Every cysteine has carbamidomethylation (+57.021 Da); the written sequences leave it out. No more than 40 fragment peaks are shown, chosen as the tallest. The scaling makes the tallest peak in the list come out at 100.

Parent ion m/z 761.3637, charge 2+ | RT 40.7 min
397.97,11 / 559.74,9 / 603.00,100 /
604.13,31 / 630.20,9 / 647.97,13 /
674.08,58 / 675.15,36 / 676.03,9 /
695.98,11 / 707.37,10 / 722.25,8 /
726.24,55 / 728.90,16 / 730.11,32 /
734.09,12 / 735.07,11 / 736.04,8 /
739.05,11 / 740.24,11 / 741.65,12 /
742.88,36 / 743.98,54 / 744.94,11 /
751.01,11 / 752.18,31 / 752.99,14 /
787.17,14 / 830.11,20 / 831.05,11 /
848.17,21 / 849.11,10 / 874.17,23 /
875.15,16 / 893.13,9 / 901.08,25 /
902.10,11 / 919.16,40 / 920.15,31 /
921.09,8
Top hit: TAFEAGASLAPEDSR - strong
Modifications: none; Chemical formula: C64H100N18O25; Monoisotopic mass: 1520.7107 Da; Explained intensity: 45%; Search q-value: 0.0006
Labelled peaks:
  603.00 y5
  604.13 y5 M+1
  647.97 b7
  674.08 y6
  752.18 prec-H2O²⁺
  787.17 y7
  830.11 b9-H2O
  831.05 b9-H2O M+1
  848.17 b9
  849.11 b9 M+1
  874.17 y8
  875.15 y8 M+1
  919.16 b10

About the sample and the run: The protease here was trypsin. Precursor fragmentation: CID. The fragment scans are low resolution (about ±0.5 m/z).